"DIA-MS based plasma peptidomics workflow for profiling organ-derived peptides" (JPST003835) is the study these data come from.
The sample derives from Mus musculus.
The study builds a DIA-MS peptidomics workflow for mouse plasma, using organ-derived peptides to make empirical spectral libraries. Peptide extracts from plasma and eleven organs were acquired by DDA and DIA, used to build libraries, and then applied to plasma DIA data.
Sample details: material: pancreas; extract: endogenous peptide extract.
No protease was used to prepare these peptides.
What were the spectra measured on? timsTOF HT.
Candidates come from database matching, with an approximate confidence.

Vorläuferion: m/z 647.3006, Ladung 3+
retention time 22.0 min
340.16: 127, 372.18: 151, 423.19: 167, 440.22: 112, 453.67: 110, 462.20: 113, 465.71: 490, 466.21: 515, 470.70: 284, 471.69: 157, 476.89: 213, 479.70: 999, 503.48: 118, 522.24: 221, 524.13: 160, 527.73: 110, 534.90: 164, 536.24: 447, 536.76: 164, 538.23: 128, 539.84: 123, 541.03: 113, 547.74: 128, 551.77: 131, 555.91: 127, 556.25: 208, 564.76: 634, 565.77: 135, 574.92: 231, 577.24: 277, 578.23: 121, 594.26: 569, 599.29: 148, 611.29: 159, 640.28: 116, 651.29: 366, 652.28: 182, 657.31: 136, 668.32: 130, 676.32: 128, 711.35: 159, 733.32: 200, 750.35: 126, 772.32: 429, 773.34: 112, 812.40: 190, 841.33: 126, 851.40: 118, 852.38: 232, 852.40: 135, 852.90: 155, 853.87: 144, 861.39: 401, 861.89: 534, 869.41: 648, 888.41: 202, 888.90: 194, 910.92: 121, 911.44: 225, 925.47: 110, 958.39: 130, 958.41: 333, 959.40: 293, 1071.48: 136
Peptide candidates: {"NGKDQNDWIGPPNNNGVT": "probable"}
Modified residues: none | Theoretical neutral mass: 1938.8820 Da | Precursor error: -1.1 ppm | Explained intensity: 46% | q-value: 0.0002 | Neutral mass: 1938.880 Da
Peaks accounted for: b8-18^2 = 470.70, b8^2 = 479.70, b9-17^2 = 527.73, b9^2 = 536.24, b10-17^2 = 556.25, b10^2 = 564.76, internal PPNNNG = 594.26, b6-17 = 640.28, b6 = 657.31, b7 = 772.32, y8 = 812.40, y9-18 = 851.40, y9-17 = 852.38, b16^2 = 861.39, b16^2 iso1 = 861.89, y9 = 869.41, b17^2 = 910.92, b8 = 958.41, b9 = 1071.48